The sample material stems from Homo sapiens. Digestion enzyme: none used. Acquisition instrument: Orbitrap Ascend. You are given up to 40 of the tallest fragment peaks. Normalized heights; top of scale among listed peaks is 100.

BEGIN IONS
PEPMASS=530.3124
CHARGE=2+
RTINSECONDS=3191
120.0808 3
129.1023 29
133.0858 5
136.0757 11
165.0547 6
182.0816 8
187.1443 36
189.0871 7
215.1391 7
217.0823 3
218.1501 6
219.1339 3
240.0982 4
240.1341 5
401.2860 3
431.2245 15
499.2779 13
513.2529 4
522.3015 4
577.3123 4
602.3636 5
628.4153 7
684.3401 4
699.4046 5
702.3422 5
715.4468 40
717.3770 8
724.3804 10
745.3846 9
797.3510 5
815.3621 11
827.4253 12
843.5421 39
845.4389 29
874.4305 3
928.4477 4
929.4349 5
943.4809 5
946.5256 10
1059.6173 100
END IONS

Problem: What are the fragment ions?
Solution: {"y3": 401.2860, "y5": 628.4153, "y6": 715.4468, "y7": 843.5421, "b2": 217.0823, "a2": 189.0871, "prec": 1059.6173}

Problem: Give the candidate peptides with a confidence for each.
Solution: SEKSNLIRI (99%)

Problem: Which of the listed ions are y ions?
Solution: y3, y5, y6 and y7.

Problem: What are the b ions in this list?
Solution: b2.

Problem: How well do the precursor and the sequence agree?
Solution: Taking 530.3115 as the calculated m/z, the error equals +1.7 ppm.